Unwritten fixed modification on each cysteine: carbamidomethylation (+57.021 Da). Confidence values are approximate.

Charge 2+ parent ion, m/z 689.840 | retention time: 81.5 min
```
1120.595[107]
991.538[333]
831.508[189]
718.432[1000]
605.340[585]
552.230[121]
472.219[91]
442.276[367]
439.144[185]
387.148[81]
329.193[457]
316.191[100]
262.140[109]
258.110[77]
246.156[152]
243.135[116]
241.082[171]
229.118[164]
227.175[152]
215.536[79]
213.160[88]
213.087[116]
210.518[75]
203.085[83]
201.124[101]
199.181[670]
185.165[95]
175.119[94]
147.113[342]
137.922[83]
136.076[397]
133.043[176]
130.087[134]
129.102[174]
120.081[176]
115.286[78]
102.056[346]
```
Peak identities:
* 102.056 = a1
* 133.043 = imm C(cam)
* 136.076 = imm Y
* 175.119 = y1
* 199.181 = int. IL-CO
* 227.175 = int. IL
* 241.082 = b2-H2O
* 258.110 = int. EQ
* 329.193 = y3
* 387.148 = b3
* 442.276 = y4
* 605.340 = y5
* 831.508 = y7
* 991.538 = y8
Best candidate: EEQCILYLGPR with an M+1 precursor [tentative]; else EEQ(deam)CILYLGPR [tentative]
Source protein: Peptidyl-prolyl cis-trans isomerase FKBP5 (FKBP5, Q13451) | Residues: 212-222 | Species: Homo sapiens | Neutral mass: 1377.665 Da (M+1 peak)

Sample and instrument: The specimen is from Homo sapiens. Sample conditions: material: erythroid cells differentiated from umbilical cord blood; fraction: SCX fraction 2; method: label-free, Q Exactive. The protein sample was treated with trypsin for digestion. Fragmented by HCD.